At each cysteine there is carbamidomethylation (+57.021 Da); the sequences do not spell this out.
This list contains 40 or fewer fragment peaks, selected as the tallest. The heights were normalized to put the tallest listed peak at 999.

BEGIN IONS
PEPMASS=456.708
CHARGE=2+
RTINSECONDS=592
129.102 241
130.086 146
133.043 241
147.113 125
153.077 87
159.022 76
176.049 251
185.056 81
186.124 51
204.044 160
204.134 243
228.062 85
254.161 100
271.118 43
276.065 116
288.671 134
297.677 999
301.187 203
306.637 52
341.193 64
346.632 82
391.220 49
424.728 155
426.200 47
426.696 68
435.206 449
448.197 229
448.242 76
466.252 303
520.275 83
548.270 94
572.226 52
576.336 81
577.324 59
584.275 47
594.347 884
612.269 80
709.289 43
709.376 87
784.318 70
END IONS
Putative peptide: [+43.0058]-CDPRHGK - 0.90
Explained intensity: 64%
Bonds covered: 5 of 6
Residues the ladder does not order: P3-R4
Interpreted peaks: 129.102 (y(1)-H2O), 130.086 (y(1)-NH3), 133.043 (C(cam) immonium), 147.113 (y(1)), 176.049 (a(1)), 186.124 (y(2)-H2O), 204.044 (b(1)), 204.134 (y(2)), 254.161 (int PR), 297.677 (y(5)++), 341.193 (y(3)), 346.632 (b(5)-NH3++), 391.220 (int PRH), 448.197 (precursor-NH3++), 448.242 (int PRHG), 572.226 (b(4)), 577.324 (y(5)-NH3), 594.347 (y(5)), 709.289 (b(5)), 709.376 (y(6))

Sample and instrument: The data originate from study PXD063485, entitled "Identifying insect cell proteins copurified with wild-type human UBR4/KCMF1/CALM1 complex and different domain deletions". Derived from Trichoplusia ni. Sample conditions: strain: High Five cells; material: purified recombinant human UBR4/KCMF1/CALM1 complex with copurified insect proteins; extract: HisTrap affinity and size-exclusion purification. The digesting enzyme was trypsin. Spectra from Orbitrap Exploris 480, fragmentation method HCD.